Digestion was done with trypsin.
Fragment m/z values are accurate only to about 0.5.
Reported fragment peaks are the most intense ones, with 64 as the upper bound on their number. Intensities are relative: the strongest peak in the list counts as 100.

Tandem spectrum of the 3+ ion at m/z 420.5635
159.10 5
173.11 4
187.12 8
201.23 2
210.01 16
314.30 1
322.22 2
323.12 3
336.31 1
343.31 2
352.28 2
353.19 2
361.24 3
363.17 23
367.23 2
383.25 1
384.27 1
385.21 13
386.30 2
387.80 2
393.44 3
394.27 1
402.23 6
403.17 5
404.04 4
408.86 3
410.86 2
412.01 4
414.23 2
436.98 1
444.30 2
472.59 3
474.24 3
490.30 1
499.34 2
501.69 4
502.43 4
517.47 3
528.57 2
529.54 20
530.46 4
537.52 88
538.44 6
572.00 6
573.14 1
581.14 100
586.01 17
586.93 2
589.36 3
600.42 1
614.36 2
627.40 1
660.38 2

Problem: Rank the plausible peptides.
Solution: VSADKVADLWR
Probability: 0.99

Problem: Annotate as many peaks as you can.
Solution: 361.24 is y2, 474.24 is y3, 589.36 is y4, 537.52 is y9 2+, 581.14 is y10 2+, 187.12 is b2

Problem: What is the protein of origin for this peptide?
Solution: MI domain-containing protein (CHLRE_17g696250v5, A0A2K3CNL9), residues 1736 to 1746.

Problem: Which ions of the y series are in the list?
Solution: y2, y3, y4, y9 and y10.